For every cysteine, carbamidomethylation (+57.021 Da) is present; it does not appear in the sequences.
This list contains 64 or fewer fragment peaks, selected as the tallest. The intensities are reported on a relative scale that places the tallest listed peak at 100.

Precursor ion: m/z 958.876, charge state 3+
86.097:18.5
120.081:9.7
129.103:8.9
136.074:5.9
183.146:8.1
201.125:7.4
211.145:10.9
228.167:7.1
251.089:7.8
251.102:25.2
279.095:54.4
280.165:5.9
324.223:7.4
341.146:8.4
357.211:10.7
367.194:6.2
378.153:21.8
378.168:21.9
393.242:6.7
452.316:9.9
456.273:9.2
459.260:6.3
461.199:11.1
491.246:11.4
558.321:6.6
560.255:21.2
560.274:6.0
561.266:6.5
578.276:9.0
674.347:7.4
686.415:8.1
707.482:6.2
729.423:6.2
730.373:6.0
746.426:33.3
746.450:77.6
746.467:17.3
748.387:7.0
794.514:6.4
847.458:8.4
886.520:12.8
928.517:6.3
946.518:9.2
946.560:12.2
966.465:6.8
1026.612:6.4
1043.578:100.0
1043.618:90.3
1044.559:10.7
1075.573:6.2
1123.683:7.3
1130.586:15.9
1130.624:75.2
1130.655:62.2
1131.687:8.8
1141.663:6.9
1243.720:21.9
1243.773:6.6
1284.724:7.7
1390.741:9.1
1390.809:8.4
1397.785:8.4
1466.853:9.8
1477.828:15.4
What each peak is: y6+ 746.450, y8+ +SI 946.560, y9+ +P 1043.618, y10+ +S 1130.655, y11+ +I 1243.720, y12+ +F 1390.809, y13+ +S 1477.828, b2+ +DY 279.095, b3+ +V 378.168, b4+ +I 491.246, b5+ +S 578.276, b7+ +LG 748.387, b8+ +V 847.458, b9+ +V 946.518, b12+ +KPL 1284.724, y6-NH3+ 729.423, y9-NH3+ 1026.612, b5-H2O+ 560.274, b7-H2O+ 730.373, b9-H2O+ 928.517, b14-H2O+ 1466.853, a2+ 251.102, int. VK 228.167, int. PLL 324.223, int. SLGV 357.211, int. PITF 459.260, int. PLLSF 558.321, imm(L/I) 86.097, imm(F) 120.081, imm(Y) 136.074
Best candidate: DYVISLGVVKPLLSFISPSIPITFLR - 0.99
Modified residues: none | Matched intensity: 52% | Cleavages seen: 15 of 25 | Observed mass: 2873.606 Da | Order not fixed by the main ion series: D1-Y2, L6-G7, K10-L12, S19-I20, P21-R26

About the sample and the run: The sample was taken from Homo sapiens. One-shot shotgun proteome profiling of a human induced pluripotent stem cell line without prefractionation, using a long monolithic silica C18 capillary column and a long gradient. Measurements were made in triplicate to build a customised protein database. Sample details: strain: 201B7 induced pluripotent stem cell line (passage 32); material: cell lysate tryptic digest. The proteins were cleaved with trypsin. The data come from TripleTOF 5600.